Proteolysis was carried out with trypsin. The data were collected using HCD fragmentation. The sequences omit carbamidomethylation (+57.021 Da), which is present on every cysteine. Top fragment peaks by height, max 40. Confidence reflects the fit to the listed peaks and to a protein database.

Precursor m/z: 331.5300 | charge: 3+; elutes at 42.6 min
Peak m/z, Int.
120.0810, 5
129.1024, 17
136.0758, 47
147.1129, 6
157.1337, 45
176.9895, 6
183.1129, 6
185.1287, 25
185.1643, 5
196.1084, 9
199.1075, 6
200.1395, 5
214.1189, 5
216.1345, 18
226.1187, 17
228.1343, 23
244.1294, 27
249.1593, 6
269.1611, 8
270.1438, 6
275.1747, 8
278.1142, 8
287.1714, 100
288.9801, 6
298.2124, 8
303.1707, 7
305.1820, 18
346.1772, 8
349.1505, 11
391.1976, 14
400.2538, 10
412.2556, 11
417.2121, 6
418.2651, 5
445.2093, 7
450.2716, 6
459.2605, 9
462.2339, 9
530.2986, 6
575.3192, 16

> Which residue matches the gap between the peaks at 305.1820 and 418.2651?
With a residue mass of 113.0841, leucine or isoleucine (L/I) matches the gap of 113.0831.

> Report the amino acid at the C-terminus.
Lysine, K.

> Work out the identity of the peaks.
147.11 -> y1, 305.18 -> y3, 418.27 -> y4, 185.13 -> b2, 298.21 -> b3, 412.26 -> b4, 575.32 -> b5, 129.10 -> y1-H2O, 216.13 -> y2-H2O, 287.17 -> y3-H2O, 400.25 -> y4-H2O, 157.13 -> a2, 200.14 -> internal LN-CO, 228.13 -> internal LN, 278.11 -> internal NY, 391.20 -> internal LNY, 462.23 -> internal NYIA, 136.08 -> immonium Y

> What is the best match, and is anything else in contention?
1. AILNYIASK [99%]

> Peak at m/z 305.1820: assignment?
m/z 305.1820 is labelled y3, which refers to the last 3 residues (ASK), charge 1+.

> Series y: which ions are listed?
y1, y3 and y4.

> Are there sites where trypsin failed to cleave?
Zero missed sites.

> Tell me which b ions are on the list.
b2, b3, b4 and b5.